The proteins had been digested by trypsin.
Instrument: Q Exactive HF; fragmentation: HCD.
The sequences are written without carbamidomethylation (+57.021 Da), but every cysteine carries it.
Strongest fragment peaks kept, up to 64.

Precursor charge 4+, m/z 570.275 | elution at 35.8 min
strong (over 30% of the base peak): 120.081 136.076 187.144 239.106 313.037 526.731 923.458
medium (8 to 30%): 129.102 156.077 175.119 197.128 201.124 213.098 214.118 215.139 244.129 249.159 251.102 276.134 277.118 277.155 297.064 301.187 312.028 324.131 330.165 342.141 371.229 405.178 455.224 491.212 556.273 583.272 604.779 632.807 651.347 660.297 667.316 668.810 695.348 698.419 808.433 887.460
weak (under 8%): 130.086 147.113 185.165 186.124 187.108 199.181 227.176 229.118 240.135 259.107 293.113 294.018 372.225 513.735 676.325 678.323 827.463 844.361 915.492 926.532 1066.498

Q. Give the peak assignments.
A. 120.081 [imm. F] | 526.731 [b10++] | 156.077 [y1+] | 213.098 [y2+] | 491.212 [b9++] | 342.141 [y3+] | 583.272 [b11++] | 667.316 [b13-H2O++] | 632.807 [b12++] | 455.224 [y4+] | 371.229 [int(AIVS)] | 324.131 [y3-H2O+] | 556.273 [y5+] | 676.325 [b13++] | 844.361 [b8+]

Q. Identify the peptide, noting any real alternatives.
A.
1. FNSHESAAHAIVSVNGTTIEGH (high, 99%)